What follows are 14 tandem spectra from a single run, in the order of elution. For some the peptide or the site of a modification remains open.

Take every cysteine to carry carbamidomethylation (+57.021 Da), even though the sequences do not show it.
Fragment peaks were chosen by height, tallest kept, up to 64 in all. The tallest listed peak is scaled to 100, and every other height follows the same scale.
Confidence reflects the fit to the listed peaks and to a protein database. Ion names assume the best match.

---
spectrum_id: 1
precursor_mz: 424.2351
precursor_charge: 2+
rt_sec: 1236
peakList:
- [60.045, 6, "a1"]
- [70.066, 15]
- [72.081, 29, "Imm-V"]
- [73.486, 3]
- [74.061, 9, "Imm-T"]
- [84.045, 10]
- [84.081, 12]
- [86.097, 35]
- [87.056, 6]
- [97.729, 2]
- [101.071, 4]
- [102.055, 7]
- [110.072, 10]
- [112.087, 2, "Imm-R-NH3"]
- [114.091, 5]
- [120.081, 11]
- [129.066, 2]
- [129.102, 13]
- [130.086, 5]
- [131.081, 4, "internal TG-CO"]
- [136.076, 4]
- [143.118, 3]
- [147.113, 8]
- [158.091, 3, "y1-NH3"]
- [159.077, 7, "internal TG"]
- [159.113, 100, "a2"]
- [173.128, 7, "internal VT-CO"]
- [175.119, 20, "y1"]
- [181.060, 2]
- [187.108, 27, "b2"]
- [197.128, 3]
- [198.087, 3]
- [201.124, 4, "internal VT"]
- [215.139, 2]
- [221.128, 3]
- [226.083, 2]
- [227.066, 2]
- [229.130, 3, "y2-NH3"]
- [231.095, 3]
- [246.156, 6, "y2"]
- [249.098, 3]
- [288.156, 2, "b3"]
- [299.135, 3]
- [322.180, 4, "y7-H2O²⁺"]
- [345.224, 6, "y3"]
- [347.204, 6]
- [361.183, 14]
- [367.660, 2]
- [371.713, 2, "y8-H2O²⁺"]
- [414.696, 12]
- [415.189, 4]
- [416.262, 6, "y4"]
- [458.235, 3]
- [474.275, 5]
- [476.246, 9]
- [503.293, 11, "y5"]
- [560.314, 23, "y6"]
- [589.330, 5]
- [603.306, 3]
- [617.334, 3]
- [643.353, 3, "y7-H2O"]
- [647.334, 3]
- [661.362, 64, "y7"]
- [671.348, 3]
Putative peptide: SVTGSAVAR
Conf.: 99%

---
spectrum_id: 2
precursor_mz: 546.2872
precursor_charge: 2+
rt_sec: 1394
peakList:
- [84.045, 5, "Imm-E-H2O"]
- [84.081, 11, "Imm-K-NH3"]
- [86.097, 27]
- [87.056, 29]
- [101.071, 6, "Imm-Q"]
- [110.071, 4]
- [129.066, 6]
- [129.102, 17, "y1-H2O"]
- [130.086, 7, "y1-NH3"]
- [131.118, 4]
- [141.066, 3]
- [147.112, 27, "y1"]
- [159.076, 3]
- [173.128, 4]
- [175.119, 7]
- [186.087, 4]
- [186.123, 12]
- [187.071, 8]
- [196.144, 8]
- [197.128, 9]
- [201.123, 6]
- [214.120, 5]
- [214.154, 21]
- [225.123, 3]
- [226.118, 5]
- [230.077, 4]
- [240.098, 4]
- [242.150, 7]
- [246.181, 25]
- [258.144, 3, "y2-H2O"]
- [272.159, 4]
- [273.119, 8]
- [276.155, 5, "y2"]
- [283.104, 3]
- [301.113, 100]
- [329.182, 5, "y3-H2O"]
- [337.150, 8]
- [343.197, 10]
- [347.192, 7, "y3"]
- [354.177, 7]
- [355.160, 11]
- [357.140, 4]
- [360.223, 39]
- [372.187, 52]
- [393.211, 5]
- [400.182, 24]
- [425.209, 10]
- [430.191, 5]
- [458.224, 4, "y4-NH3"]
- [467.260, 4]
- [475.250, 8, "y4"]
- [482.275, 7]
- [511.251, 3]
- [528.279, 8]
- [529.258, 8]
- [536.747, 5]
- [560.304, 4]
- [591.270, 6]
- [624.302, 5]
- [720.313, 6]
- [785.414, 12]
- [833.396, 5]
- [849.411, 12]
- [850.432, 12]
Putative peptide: KSVSSQQAEK
Conf.: 80%

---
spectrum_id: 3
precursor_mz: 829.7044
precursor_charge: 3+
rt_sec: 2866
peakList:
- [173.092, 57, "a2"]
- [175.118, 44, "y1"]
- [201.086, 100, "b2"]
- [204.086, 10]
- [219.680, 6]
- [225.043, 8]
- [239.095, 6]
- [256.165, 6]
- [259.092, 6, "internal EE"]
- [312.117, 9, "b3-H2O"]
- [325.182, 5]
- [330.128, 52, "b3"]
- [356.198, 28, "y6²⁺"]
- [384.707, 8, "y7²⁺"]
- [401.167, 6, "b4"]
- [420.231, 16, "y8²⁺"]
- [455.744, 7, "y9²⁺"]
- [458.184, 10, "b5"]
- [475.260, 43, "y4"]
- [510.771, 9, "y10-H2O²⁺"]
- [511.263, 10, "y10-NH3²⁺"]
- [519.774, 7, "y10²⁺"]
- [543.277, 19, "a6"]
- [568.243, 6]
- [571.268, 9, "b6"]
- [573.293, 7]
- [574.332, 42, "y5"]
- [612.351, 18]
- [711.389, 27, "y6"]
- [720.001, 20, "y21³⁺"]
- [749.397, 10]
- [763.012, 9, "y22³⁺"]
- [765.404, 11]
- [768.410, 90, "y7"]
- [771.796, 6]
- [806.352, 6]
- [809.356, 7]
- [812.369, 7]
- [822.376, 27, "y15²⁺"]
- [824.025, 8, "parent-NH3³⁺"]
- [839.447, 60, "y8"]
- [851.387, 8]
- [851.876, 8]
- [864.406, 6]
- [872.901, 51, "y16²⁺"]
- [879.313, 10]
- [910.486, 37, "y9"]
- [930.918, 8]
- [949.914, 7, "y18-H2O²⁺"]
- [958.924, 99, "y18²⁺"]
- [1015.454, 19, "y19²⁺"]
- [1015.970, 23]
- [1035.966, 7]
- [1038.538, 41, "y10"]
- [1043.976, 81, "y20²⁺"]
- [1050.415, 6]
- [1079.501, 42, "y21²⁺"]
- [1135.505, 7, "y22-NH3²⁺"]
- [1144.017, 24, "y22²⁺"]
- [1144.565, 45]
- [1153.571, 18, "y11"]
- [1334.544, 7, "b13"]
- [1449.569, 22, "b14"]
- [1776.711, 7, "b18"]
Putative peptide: AEEAGIGDTPNQEDQAAGHVTQAR, carrying a sodium ion in place of a proton (+21.982 Da) at an undetermined site
Conf.: 90%

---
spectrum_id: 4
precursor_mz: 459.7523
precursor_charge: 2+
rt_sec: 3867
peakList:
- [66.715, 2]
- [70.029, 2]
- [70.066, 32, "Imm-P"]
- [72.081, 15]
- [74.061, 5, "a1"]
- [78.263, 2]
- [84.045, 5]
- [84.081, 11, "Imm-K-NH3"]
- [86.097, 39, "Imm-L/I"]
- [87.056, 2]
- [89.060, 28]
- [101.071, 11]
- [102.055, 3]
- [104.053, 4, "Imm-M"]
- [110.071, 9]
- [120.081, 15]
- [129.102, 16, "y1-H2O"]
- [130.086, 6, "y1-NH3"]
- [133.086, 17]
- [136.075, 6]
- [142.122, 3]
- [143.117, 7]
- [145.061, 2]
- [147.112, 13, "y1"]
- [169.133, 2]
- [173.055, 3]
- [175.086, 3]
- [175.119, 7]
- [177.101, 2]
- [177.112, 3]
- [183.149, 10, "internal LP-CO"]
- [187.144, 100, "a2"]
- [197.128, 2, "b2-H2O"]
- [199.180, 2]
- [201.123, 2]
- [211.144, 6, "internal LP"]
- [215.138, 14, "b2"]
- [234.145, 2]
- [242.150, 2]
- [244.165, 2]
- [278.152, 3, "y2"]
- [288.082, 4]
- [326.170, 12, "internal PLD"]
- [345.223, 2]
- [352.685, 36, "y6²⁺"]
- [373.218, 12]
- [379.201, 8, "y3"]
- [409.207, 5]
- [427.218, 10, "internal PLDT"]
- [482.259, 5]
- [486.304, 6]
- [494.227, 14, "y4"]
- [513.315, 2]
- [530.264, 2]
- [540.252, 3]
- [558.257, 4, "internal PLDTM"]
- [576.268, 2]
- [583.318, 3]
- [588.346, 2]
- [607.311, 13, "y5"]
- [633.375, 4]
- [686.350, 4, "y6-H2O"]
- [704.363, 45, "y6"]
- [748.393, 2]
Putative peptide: TLPLDTMK
Conf.: 99%

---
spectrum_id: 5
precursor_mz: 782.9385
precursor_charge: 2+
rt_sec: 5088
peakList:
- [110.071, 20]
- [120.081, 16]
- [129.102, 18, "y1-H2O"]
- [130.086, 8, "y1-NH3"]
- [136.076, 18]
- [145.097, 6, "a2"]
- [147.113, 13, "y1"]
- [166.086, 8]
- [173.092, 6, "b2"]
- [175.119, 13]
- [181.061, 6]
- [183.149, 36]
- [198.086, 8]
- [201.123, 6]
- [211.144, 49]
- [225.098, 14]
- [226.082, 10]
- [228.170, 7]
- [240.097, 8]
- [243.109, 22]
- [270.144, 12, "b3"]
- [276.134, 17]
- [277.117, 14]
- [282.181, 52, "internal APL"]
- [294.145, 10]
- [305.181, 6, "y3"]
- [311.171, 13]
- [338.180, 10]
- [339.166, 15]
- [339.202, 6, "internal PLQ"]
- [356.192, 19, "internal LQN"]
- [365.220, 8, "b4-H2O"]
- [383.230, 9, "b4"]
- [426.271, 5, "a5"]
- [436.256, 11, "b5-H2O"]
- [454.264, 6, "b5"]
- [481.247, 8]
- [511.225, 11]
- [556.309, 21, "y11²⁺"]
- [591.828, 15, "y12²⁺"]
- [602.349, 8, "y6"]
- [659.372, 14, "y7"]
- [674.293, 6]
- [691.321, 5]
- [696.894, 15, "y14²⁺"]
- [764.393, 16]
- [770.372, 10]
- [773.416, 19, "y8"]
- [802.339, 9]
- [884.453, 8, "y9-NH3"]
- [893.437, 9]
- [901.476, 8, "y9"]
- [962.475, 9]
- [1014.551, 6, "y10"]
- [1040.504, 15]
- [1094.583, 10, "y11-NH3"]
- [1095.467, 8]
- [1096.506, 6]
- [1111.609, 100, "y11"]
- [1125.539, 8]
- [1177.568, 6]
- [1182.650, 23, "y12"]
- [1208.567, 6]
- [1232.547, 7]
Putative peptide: TAPLAPLQNGPSLASK
Conf.: 99%

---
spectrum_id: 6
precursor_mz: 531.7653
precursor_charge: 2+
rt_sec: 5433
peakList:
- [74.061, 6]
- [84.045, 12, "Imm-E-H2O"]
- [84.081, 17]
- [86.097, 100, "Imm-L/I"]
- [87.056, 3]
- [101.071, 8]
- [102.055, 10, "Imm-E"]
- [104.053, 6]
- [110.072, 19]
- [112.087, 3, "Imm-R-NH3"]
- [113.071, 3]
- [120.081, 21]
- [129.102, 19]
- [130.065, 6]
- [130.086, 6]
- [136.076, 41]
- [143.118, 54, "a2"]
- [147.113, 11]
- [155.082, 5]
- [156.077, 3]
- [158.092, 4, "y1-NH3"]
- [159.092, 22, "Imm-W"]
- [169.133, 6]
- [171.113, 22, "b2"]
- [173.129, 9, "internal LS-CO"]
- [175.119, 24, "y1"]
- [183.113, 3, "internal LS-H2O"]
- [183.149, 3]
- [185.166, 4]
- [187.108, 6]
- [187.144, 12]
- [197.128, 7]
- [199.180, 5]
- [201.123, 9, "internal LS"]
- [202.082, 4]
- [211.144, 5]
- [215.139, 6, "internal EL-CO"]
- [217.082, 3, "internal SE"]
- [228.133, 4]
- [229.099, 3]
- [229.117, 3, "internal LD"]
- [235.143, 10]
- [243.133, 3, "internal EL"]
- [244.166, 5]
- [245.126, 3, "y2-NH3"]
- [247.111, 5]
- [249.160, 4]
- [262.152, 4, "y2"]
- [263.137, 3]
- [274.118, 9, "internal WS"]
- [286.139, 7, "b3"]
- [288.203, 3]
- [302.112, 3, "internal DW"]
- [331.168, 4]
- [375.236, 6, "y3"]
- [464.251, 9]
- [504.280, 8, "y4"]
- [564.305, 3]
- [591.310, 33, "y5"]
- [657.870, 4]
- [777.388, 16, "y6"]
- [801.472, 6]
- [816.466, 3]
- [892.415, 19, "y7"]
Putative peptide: GLDWSELSR
Conf.: 99%

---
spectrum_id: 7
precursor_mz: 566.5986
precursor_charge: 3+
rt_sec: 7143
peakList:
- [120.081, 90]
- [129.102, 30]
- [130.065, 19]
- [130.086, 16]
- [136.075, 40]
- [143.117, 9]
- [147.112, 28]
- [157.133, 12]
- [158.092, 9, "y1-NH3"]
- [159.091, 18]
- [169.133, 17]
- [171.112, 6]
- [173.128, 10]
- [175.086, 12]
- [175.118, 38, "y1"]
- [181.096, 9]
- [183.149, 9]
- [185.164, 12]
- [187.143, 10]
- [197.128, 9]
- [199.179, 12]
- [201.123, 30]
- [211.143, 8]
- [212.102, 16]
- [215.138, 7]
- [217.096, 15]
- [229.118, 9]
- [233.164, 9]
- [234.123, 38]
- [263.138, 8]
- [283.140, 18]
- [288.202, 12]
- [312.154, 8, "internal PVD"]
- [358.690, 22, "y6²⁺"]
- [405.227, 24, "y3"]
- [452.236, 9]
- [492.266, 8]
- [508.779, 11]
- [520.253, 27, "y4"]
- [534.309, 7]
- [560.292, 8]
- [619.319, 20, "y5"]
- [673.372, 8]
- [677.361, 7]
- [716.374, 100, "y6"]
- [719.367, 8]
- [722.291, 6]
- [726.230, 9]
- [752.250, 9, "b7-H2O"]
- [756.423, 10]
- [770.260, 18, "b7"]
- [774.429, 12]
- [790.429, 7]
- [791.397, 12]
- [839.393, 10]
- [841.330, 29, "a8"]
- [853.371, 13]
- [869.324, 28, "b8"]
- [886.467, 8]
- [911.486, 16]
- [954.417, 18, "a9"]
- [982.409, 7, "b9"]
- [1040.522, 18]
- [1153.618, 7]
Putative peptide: GAEEMETVIPVDVMR with a sodium ion in place of a proton (+21.982 Da); the site is not settled
Conf.: 90%

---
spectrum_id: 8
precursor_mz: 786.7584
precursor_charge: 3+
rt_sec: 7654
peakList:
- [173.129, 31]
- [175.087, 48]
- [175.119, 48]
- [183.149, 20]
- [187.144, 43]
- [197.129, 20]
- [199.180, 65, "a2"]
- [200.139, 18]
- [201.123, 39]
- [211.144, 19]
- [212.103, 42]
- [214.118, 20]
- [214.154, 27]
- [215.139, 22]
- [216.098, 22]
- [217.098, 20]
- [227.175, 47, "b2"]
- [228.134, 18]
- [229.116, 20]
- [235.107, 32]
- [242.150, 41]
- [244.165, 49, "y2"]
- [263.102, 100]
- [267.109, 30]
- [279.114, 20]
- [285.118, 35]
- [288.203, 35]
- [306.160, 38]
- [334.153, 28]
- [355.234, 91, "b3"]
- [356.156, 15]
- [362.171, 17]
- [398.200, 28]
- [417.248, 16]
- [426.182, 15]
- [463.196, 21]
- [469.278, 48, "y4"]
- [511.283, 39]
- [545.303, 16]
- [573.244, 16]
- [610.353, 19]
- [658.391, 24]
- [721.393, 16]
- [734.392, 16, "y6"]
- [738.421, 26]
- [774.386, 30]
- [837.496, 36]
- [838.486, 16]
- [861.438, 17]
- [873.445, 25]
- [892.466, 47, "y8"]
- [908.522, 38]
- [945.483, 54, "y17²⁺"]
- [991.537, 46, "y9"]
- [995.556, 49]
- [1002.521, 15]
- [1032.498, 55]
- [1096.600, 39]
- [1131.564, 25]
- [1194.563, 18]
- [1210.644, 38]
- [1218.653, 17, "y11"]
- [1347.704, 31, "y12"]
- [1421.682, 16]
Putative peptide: LLQLPNMTVENIVSAHQPQPK with an M+1 precursor
Conf.: 85%

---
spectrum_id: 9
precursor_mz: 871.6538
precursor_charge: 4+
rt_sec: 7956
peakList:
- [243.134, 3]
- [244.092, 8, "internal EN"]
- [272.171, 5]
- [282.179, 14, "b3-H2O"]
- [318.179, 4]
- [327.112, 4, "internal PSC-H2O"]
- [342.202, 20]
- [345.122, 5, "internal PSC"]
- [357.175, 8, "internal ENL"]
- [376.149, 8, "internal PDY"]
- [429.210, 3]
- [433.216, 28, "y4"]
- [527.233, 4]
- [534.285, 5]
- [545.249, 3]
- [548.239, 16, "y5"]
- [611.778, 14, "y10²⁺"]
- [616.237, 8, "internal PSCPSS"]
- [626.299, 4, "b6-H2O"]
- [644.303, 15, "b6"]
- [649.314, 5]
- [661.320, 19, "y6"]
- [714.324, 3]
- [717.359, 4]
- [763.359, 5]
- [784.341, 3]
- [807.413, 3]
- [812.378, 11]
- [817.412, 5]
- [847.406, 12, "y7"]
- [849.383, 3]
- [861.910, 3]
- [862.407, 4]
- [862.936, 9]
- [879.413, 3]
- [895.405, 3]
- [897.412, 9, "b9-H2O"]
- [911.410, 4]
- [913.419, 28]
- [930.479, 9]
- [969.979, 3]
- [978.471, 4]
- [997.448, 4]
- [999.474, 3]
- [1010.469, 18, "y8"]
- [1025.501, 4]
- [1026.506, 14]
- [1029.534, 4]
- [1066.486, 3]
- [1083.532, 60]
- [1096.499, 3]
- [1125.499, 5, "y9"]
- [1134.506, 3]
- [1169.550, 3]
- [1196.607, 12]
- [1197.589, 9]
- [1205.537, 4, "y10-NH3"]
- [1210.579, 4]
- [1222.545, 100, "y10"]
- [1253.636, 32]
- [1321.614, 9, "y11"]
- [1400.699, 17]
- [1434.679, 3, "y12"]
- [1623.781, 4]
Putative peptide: VTVPSCPSSPCSSVTASTENLVPDYWIDGSNR with an M+1 precursor
Conf.: 90%

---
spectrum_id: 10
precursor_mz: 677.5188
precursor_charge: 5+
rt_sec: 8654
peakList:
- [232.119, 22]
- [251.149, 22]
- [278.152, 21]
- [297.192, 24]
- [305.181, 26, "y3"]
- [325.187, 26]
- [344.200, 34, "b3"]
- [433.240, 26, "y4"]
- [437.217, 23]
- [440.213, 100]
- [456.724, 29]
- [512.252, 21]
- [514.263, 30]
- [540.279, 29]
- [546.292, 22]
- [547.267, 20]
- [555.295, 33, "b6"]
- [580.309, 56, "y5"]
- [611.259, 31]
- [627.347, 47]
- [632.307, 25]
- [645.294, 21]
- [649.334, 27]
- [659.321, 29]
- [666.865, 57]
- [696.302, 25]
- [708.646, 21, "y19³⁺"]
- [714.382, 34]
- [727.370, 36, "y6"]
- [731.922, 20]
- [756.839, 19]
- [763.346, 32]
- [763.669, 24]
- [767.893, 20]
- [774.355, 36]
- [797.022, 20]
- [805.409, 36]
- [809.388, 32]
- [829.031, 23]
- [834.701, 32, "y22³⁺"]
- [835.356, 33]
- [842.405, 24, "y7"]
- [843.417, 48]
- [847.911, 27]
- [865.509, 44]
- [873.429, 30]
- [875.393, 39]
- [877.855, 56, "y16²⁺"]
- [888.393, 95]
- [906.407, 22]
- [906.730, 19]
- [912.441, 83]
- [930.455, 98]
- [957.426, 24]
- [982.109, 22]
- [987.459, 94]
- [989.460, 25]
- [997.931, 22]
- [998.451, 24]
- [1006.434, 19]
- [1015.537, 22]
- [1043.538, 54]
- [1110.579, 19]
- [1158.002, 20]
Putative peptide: MVIPGGIDVNTYLQKPSQGMTSADDFFQGTK, carrying a calcium ion in place of two protons (+37.947 Da) at an undetermined site
Conf.: 40%

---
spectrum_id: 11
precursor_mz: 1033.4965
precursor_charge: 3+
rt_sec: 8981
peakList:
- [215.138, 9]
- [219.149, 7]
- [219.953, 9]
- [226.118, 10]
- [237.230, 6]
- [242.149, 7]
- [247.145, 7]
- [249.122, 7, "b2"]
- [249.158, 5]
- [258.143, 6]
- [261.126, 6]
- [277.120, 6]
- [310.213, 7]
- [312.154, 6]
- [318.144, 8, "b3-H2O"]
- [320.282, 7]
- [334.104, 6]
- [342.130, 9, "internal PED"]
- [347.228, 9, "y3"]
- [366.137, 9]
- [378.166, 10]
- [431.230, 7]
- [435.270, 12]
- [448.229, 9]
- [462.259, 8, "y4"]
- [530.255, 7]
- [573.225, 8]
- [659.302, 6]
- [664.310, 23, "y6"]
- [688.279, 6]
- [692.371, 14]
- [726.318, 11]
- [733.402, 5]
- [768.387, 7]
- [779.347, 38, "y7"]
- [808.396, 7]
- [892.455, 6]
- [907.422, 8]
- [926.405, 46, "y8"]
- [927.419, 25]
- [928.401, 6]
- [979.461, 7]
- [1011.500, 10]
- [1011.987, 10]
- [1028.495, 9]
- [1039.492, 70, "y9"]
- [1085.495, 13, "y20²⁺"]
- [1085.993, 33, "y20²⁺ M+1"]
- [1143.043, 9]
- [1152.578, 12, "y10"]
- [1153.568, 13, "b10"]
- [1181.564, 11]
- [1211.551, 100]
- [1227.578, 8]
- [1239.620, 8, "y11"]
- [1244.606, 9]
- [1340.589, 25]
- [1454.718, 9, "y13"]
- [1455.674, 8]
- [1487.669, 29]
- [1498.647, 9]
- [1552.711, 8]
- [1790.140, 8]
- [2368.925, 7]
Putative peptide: FTSYTTILPEDGGPYTNSILFDSDDSIK with an M+2 precursor
Conf.: 90%

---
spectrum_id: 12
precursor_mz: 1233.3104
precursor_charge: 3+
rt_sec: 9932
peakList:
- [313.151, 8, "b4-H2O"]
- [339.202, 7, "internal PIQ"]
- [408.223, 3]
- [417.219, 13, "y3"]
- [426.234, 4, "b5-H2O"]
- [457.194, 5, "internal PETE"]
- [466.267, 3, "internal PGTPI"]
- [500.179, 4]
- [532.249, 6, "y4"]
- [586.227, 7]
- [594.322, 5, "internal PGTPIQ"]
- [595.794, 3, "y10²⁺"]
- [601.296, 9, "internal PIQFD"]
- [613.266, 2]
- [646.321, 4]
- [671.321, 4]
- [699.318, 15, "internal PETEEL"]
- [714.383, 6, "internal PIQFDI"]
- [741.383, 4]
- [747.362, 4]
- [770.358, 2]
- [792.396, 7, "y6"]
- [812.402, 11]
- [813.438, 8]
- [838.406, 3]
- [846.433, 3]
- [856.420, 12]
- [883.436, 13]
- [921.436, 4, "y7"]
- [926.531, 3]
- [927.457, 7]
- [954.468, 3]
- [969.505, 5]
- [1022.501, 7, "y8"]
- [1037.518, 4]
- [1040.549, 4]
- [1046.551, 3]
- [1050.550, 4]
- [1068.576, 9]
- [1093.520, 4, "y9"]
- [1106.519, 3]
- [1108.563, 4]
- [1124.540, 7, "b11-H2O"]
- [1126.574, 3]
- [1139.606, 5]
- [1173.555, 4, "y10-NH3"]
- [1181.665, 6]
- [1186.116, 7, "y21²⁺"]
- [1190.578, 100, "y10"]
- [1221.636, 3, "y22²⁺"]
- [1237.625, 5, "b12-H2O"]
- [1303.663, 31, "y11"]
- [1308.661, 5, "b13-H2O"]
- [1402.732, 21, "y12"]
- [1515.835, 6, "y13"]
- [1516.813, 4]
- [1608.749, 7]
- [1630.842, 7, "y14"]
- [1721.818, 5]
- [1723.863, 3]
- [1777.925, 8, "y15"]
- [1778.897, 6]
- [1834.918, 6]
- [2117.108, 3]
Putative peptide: ATASIPETEELIAPGTPIQFDIVLPATEFLDQNR with an M+1 precursor
Conf.: 90%

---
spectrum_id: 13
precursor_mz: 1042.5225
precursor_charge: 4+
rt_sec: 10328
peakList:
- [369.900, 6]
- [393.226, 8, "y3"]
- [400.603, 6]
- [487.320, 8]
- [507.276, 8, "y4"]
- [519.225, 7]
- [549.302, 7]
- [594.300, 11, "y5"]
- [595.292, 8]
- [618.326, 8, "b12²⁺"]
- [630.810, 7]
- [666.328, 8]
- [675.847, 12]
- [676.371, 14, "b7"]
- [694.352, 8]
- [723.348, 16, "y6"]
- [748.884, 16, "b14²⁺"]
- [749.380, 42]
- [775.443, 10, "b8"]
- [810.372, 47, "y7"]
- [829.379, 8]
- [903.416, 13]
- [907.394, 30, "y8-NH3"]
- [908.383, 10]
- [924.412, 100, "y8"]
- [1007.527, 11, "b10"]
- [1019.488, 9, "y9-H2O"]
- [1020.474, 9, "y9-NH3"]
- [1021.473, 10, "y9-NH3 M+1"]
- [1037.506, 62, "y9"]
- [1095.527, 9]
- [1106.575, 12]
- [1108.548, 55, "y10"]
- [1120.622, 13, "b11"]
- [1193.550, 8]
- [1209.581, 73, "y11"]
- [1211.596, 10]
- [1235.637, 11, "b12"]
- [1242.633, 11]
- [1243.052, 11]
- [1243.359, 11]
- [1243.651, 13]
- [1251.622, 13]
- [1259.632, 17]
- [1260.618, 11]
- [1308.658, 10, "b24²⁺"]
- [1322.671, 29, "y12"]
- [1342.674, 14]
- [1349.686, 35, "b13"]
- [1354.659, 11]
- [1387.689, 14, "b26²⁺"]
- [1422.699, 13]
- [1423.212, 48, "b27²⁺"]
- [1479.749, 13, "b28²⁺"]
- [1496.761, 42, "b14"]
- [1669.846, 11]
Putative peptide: AALPSHVVTMLDNFPTN(deam)LHPMSQLSAAITALNSESNFAR
Conf.: 60%
Competing matches: AALPSHVVTMLDNFPTNLHPMSQ(deam)LSAAITALNSESNFAR [15%]

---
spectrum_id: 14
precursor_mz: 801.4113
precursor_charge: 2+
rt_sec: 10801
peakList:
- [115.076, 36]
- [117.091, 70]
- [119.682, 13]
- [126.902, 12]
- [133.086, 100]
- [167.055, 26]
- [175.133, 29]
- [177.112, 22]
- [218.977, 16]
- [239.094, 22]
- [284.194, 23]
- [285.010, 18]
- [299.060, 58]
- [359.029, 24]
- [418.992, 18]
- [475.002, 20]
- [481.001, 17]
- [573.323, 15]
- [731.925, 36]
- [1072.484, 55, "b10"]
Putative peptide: SLWDPTGDLSPTRR with an M+1 precursor
Conf.: 25%

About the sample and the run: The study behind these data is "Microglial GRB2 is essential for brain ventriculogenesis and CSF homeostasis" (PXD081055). The sample analysed here came from Mus musculus. Digestion enzyme: trypsin. Fragmentation was carried out by HCD, with Q Exactive Plus as the instrument.